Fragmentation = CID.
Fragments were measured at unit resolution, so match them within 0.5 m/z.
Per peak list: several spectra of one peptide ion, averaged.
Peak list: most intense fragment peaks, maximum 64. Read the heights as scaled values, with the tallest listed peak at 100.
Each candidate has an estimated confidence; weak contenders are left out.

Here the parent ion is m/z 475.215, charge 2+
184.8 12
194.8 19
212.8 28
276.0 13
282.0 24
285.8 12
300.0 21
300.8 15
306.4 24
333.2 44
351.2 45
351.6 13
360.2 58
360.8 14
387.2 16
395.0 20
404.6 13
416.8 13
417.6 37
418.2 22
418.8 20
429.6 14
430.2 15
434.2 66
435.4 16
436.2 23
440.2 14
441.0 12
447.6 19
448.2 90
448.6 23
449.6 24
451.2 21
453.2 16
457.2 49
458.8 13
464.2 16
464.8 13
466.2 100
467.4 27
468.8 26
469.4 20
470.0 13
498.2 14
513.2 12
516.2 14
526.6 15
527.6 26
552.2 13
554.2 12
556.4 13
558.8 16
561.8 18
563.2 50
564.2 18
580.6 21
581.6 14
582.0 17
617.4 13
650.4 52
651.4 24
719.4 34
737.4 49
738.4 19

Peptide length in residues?
The peptide has 9 residues.

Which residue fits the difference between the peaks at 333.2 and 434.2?
The separation is 101.0, consistent with threonine (T) at residue mass 101.0.

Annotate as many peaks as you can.
precursor-H2O++: 466.2
y4+: 434.2
y6+: 650.4
y5+: 563.2
y7+: 737.4
y3+: 333.2
y8++: 417.6
y6+ iso1: 651.4
b3+: 300.0
y7+ iso1: 738.4
y5+ iso1: 564.2
y4+ iso1: 435.4
b4+: 387.2
b5+: 516.2
b5-H2O+: 498.2
y2+: 276.0

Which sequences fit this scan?
1. DPSSETGTR (99%)

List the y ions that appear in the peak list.
y2, y3, y4, y5, y6, y7 and y8.

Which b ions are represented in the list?
b3, b4 and b5.